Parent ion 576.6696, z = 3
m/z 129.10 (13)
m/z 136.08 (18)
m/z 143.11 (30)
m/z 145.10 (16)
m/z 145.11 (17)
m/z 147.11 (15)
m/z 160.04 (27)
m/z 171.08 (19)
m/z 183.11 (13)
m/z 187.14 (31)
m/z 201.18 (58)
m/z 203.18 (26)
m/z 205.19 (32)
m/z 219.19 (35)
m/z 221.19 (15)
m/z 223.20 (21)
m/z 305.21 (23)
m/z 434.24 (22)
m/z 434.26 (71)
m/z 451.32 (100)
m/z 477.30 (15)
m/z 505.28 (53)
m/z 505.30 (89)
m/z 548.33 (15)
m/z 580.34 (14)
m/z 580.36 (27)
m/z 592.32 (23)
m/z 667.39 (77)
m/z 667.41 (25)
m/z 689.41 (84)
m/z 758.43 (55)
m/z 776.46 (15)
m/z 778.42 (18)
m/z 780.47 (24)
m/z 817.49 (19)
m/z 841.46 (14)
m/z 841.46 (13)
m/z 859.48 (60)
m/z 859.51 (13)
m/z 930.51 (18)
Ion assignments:
| m/z | ion |
|---|---|
| 305.21 | whole tag |
| 434.26 | b(1) |
| 451.32 | y(1) |
| 477.30 | a(2) |
| 505.30 | b(2) |
| 548.33 | a(3) |
| 580.36 | y(2) |
| 667.39 | y(3) |
| 689.41 | b(4) |
| 758.43 | b(5)-H2O |
| 776.46 | b(5) |
| 780.47 | y(4) |
| 859.48 | b(6)-H2O |
| 930.51 | b(7)-H2O |
Best candidate: (itraq8)-EAALSTALSEK(itraq8)
Estimated confidence: very strong
Molecular formula: C61[13C]14H130N18[15N]2O25
Mass error: -3.3 ppm
Intensity explained: 53%

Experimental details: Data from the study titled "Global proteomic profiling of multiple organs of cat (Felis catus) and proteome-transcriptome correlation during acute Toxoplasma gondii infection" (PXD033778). Organism(s): Felis catus. Recorded for this sample: time: 7 days post-infection. The sample was digested using trypsin. Instrument for these spectra: TripleTOF 5600.